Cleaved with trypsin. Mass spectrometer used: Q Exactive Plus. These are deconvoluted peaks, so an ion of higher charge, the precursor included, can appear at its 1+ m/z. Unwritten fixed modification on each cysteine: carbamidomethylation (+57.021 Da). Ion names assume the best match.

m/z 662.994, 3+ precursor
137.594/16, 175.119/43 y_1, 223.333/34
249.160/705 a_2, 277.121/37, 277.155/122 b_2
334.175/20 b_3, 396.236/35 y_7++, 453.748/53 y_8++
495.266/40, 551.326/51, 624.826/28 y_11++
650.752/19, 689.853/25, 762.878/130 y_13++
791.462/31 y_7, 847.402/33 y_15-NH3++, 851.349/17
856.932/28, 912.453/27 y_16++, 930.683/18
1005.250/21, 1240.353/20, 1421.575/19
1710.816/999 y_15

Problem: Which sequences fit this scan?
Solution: YIGEFEQVDDGRAGKFR 99%

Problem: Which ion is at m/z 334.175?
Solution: m/z 334.175: b_3, the first 3 residues (YIG), charge 1+.

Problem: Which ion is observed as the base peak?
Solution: The signal at m/z 1710.816 is annotated y_15: the last 15 residues (GEFEQVDDGRAGKFR), charge 1+.

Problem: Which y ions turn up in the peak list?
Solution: y1, y7, y8, y11, y13, y15 and y16.

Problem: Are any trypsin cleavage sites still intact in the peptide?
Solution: 2 altogether: after R12 and K15.